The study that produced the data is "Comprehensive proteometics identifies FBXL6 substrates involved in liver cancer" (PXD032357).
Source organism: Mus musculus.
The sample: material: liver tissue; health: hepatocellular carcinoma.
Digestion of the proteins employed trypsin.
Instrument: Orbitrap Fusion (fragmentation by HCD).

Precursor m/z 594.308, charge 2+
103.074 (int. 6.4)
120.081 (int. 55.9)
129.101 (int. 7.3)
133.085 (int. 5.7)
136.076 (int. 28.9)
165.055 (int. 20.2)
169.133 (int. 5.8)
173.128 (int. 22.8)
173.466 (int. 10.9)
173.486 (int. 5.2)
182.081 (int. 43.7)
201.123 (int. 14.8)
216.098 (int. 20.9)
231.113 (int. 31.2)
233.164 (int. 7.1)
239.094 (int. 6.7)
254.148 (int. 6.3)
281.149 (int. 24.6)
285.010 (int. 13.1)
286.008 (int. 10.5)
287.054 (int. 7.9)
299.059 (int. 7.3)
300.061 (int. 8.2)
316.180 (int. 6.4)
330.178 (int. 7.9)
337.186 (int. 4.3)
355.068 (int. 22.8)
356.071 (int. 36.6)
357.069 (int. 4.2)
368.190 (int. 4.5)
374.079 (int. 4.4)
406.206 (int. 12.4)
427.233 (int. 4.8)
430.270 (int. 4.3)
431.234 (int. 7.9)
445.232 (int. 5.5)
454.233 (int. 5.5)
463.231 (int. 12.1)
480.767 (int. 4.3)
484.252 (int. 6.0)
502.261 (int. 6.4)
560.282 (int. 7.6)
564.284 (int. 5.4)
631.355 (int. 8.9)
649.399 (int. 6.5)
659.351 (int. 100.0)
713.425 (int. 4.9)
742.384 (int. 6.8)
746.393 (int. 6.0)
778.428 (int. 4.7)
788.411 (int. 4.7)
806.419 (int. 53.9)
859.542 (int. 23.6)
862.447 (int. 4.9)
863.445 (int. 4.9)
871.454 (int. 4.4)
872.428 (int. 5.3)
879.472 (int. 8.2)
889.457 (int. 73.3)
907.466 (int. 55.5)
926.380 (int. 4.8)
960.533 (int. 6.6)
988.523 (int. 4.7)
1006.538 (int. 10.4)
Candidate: K(+114.04)YGPVFTVY (secure)
Formula: C58H82N12O15; Monoisotopic mass: 1186.6023 Da; Neutral mass: 1186.601 Da; Peptide ends: one end was not made by the enzyme; Order not fixed by the main ion series: K1-Y2
Peak labels: immonium F at 120.081; immonium Y at 136.076; internal TV-CO at 173.128; y1 at 182.081; internal TV at 201.123; internal GPV at 254.148; y2 at 281.149; b5++ at 330.178; b2 at 406.206; b7-H2O++ at 445.232; b7++ at 454.233; b3 at 463.231; b4 at 560.282; a5 at 631.355; b5 at 659.351; a6 at 778.428; b6-H2O at 788.411; b6 at 806.419; a7 at 879.472; b7-H2O at 889.457; b7 at 907.466; b8-H2O at 988.523; b8 at 1006.538